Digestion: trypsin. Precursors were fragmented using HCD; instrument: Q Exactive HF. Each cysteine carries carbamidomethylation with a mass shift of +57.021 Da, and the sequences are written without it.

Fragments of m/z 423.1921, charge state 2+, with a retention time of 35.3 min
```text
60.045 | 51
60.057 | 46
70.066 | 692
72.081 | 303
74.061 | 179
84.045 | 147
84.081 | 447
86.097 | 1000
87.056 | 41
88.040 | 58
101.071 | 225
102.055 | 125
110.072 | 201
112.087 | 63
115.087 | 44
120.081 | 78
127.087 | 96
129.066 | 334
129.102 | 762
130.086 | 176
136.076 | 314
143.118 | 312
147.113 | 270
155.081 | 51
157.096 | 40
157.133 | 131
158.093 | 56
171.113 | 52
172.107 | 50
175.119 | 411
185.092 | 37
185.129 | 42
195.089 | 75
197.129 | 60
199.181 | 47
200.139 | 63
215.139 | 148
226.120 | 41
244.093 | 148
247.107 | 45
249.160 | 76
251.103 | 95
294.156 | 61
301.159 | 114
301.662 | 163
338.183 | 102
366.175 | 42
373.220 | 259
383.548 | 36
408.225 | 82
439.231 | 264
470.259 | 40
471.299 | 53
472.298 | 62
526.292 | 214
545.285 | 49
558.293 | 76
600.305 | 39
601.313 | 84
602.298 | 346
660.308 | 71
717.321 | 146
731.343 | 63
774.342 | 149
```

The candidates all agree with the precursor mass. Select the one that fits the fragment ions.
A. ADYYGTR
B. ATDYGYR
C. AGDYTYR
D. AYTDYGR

AGDYTYR, candidate C. b and y ion matches: 2 for A, 3 for B, 8 for C and 2 for D.

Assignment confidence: confident, 99%
Peak assignments: {"immonium T": 74.061, "immonium D": 88.040, "a2": 101.071, "immonium R-NH3": 112.087, "b2": 129.066, "immonium Y": 136.076, "y1-NH3": 158.093, "y1": 175.119, "b3": 244.093, "y2": 338.183, "y3": 439.231, "y4": 602.298, "y5": 717.321, "y6": 774.342}